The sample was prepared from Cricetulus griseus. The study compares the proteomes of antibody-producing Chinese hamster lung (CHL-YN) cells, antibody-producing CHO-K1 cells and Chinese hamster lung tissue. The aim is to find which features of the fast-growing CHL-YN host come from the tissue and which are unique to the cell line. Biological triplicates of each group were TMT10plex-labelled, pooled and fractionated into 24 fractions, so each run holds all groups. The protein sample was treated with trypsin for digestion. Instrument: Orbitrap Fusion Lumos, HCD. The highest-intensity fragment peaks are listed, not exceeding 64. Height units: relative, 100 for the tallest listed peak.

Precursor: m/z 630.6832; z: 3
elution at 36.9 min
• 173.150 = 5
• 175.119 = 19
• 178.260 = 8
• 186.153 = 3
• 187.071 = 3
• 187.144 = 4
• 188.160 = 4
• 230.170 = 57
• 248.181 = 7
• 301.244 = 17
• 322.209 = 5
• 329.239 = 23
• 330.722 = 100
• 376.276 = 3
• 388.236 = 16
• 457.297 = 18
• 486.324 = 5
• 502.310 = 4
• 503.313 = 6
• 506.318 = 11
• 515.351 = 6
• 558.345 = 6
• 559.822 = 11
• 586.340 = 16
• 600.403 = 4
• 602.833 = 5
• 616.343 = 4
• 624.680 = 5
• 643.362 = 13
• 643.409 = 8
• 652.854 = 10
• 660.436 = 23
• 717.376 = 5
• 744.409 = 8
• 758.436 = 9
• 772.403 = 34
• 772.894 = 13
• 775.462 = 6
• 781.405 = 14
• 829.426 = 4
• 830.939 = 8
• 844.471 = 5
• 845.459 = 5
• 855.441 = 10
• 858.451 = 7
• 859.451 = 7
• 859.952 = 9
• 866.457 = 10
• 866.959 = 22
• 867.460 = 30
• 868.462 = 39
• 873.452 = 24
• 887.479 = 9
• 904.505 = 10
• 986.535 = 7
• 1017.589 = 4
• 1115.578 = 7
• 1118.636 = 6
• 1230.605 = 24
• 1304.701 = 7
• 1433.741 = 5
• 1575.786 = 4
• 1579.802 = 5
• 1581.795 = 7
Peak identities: 175.119 y1 +R | 660.436 y4 +GAK[TMT6plex] | 330.722 y4²⁺ | 775.462 y5 +D | 388.236 y5²⁺ | 904.505 y6 +E | 1017.589 y7 +I | 1118.636 y8 +T | 559.822 y8²⁺ | 1304.701 y10 +GE | 652.854 y10²⁺ | 1433.741 y11 +E | 717.376 y11²⁺ | 781.405 y12²⁺ +Q | 329.239 b1 +[TMT6plex]-V | 457.297 b2 +Q | 586.340 b3 +E | 643.362 b4 +G | 772.403 b5 +E | 873.452 b6 +T | 986.535 b7 +I | 1115.578 b8 +E | 1230.605 b9 +D | 515.351 y2-NH3 | 643.409 y4-NH3 | 322.209 y4-NH3²⁺ | 758.436 y5-NH3 | 887.479 y6-NH3 | 772.894 y12-NH3²⁺ | 855.441 b6-H2O | 301.244 a1 | 558.345 a3 | 744.409 a5 | 845.459 a6 | 624.680 parent-H2O³⁺ | 187.071 int EG | 486.324 int GAK[TMT6plex] | 230.170 tag ion
Interpretation: [TMT6plex]-VQEGETIEDGAK[TMT6plex]R
P(correct): 99%
Other candidates: nothing close
Modifications: a TMT 6/10/11-plex tag on the N-terminus and a TMT 6/10/11-plex tag on K12; Molecular formula: C74[13C]8H138N20[15N]2O28; Monoisotopic mass: 1889.0260 Da; Intensity explained: 72%; Bonds covered: 10 of 12; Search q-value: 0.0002; Order not shown by the fragments: G10-K12